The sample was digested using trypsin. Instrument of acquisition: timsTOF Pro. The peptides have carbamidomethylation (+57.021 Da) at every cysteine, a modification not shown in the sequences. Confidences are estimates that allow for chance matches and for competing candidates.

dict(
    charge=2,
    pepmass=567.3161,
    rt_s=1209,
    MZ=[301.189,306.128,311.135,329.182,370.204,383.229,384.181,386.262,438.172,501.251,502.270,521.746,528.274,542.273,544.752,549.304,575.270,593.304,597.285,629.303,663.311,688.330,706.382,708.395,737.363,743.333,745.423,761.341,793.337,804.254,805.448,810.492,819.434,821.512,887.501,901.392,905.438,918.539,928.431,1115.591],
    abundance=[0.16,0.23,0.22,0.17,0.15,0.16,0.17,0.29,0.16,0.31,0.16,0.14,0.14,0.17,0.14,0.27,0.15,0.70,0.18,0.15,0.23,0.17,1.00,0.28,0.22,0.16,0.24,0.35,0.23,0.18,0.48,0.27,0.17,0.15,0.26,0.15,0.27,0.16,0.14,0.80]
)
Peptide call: QSLVLFAAER - 80%
Assigned peaks: a3 at 301.189, b3 at 329.182, y5 at 593.304, y6 at 706.382, y7 at 805.448, y8 at 918.539